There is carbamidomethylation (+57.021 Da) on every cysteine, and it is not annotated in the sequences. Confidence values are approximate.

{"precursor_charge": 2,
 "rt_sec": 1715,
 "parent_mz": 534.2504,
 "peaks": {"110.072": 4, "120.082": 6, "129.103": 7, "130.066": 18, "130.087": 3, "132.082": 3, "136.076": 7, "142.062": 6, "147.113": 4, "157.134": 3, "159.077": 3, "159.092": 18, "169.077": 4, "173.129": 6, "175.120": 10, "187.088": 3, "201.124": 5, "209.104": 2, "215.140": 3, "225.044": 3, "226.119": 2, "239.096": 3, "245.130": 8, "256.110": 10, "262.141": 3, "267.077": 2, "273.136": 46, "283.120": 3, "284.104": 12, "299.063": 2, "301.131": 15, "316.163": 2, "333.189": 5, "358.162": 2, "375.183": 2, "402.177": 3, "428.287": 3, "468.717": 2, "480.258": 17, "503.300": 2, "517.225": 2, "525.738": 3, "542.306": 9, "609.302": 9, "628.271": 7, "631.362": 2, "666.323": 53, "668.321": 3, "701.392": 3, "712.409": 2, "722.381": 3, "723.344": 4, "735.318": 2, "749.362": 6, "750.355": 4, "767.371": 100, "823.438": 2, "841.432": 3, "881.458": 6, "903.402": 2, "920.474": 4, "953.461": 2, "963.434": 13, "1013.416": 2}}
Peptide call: NWTGEFSAR, confident
Modifications: none; Chemical formula: C47H66N14O15; Theoretical neutral mass: 1066.4832 Da
Explained peaks:
767.371	y7
666.323	y6
273.136	a2
159.092	W immonium
480.258	y4
301.131	b2
284.104	b2-17
175.120	y1
609.302	y5
120.082	F immonium
749.362	y7-18
333.189	y3
402.177	b3
525.738	prec-17^2+
283.120	b2-18
159.077	TG internal
375.183	y7-18^2+
316.163	y3-17
468.717	y8-17^2+
735.318	b6

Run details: Sample origin: Homo sapiens. Fragment ions were generated by HCD.